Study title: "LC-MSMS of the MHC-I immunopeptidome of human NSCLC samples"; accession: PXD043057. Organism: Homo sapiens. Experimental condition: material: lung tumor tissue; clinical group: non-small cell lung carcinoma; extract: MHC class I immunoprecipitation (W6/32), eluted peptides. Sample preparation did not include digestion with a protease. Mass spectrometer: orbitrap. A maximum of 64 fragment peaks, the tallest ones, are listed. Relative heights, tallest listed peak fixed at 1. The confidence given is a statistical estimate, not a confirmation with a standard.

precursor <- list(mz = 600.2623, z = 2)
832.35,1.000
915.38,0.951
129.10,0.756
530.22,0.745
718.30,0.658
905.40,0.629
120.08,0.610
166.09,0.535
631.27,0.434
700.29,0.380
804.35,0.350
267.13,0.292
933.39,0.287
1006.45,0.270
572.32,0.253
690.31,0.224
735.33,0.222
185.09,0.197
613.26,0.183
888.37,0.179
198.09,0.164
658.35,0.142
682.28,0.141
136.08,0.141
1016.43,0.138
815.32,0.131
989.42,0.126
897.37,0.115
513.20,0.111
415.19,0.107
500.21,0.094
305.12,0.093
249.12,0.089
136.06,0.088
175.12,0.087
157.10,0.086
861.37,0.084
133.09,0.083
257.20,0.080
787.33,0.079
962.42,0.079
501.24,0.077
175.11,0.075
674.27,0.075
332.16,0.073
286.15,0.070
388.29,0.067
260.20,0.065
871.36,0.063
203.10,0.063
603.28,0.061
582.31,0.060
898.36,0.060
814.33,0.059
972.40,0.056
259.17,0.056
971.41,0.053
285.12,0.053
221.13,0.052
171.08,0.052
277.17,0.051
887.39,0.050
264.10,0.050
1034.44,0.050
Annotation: 166.09 y1 +F | 267.13 y2 +T | 286.15 b2 +RE | 415.19 b3 +E | 530.22 b4 +D | 631.27 b5 +T | 718.30 b6 +S | 832.35 b7 +N | 933.39 b8 +T | 1034.44 b9 +T | 249.12 y2-H2O | 513.20 b4-NH3 | 613.26 b5-H2O | 700.29 b6-H2O | 814.33 b7-H2O | 815.32 b7-NH3 | 915.38 b8-H2O | 1016.43 b9-H2O | 603.28 a5 | 690.31 a6 | 804.35 a7 | 905.40 a8 | 1006.45 a9 | 175.11 internal TT-CO | 185.09 internal TT-H2O | 203.10 internal TT | 120.08 imm F
Proposed sequence: REEDTSNTTF (confidence 0.99)
Modified residues: none; Formula: C48H74N14O22; Monoisotopic mass: 1198.5102 Da; Precursor mass error: -0.1 ppm; Matched intensity: 68%; Bond coverage: 8 of 9; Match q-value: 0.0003; Source protein: Nucleosome-remodeling factor subunit BPTF (BPTF, Q12830); Location: 296-305; Organism: Homo sapiens